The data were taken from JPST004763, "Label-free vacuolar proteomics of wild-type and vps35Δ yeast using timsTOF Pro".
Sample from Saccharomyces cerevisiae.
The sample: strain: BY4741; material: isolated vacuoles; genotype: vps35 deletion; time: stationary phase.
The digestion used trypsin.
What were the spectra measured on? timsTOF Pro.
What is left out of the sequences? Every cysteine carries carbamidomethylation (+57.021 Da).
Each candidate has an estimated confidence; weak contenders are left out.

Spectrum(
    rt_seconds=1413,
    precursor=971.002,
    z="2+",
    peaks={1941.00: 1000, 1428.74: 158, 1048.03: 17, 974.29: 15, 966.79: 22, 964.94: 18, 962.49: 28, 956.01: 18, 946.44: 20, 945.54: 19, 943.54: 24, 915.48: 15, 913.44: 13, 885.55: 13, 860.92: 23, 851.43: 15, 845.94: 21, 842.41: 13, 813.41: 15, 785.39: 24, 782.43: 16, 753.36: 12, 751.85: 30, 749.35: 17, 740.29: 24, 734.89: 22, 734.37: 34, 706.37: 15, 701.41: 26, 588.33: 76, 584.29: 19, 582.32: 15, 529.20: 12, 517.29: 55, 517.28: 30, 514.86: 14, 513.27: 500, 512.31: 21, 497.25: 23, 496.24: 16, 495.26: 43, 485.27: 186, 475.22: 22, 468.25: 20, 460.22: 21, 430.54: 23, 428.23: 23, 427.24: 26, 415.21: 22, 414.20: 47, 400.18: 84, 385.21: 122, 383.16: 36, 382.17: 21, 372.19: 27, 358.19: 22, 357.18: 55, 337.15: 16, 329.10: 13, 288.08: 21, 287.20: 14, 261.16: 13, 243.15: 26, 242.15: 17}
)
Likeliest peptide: LQDGVPDCIELLAEAGIK
Estimated probability: 90%
Modified residues: only the fixed ones | Elemental formula: C84H141N21O29S | Share of listed intensity explained: 72% | Measured neutral mass: 1939.989 Da | Order not shown by the fragments: L1-Q2, P6-I9, E10-L11, E14-K18
Fragment matches: {"b2": 242.15, "b3": 357.18, "int LAEA": 385.21, "int QDGV": 400.18, "b4": 414.20, "a5": 485.27, "b5-H2O": 495.26, "b5-NH3": 496.24, "b5": 513.27, "y5": 517.29, "y6": 588.33, "y7": 701.41, "y9": 943.54, "p-NH3 2+": 962.49, "y13": 1428.74, "p": 1941.00}